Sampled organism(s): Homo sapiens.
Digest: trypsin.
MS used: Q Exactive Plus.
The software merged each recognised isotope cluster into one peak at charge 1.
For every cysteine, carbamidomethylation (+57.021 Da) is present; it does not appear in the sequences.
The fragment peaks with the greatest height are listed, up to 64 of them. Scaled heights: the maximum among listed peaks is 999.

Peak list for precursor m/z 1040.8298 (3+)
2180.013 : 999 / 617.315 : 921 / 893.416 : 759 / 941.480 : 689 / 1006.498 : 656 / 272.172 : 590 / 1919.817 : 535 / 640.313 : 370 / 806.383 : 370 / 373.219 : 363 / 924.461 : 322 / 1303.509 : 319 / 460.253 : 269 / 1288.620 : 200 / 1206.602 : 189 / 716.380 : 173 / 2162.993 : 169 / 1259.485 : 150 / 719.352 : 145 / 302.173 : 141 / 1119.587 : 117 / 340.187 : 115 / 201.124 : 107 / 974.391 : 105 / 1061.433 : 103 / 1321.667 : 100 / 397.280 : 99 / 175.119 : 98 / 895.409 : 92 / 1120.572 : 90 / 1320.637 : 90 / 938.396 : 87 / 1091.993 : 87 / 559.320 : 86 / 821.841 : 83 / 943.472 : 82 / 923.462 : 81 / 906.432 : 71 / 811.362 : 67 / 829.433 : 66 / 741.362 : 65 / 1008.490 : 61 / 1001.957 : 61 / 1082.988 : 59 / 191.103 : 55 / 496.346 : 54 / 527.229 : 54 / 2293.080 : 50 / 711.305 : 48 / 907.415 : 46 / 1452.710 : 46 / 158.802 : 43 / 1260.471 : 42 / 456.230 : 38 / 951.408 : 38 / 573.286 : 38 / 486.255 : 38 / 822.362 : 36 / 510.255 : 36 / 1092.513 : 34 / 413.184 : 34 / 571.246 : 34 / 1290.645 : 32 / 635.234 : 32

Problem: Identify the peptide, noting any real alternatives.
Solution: SLTPSPMNIPGSNQSSAMNSLLSSCVSTPR
Chance of being right: 99%
Next best: none in contention

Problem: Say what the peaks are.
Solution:
175.119 → y1
272.172 → y2
373.219 → y3
460.253 → y4
559.320 → y5
719.352 → y6
806.383 → y7
893.416 → y8
1006.498 → y9
1119.587 → y10
2180.013 → y21
2293.080 → y22
201.124 → b2
302.173 → b3
486.255 → b5
941.480 → b9
2162.993 → y21-NH3
811.362 → b8-NH3
923.462 → b9-H2O
413.184 → internal PSPM
456.230 → internal PMNI
527.229 → internal PSPMN
571.246 → internal PGSNQS
640.313 → internal PSPMNI

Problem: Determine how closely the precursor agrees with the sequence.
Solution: m/z calculated: 1040.8301. Resulting error: -0.3 ppm.

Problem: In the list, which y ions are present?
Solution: y1, y2, y3, y4, y5, y6, y7, y8, y9, y10, y21 and y22.